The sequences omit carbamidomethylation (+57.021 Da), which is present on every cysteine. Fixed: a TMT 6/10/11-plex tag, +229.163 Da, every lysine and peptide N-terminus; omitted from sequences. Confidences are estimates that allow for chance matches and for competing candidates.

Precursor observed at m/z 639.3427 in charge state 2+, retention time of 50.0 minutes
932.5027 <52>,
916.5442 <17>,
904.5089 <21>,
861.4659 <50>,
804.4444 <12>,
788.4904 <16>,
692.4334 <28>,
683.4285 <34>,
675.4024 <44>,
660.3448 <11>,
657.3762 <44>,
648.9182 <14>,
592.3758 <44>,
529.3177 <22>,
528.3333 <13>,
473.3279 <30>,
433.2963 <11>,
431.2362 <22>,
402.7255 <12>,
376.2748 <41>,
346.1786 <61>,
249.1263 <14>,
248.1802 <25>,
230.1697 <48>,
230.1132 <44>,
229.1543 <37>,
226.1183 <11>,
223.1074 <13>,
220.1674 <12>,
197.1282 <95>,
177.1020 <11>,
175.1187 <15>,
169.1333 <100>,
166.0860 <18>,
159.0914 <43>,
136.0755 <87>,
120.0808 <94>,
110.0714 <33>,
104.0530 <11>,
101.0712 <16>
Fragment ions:
ion	m/z
y2 +VM	249.1263
y3 +P	346.1786
b3 +DLA	529.3177
b4 +Q	657.3762
b5 +F	804.4444
b6 +G	861.4659
b7 +A	932.5027
a7	904.5089
int. GAP	226.1183
imm Q	101.0712
imm M	104.0530
imm F	120.0808
cleaved tag	230.1697
Call: DLAQFGAPVM (confidence 99%)
Precursor mass error: +1.6 ppm
Intensity explained: 34%
Bond coverage: 6 of 9
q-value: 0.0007
From protein: Pre-heme d1 synthase (ahbC, A0A6P1ZKS9)
Taxon: Oceanidesulfovibrio marinus
Order not shown by the fragments: D1-A3, V9-M10

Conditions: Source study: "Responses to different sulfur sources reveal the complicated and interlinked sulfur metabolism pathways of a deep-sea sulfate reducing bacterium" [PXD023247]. The biological material was derived from Oceanidesulfovibrio marinus. Recorded for this sample: run type: fraction series; strain: CS1; material: cells. The proteins underwent trypsin digestion. Fragmentation: HCD; instrument: Q Exactive Plus.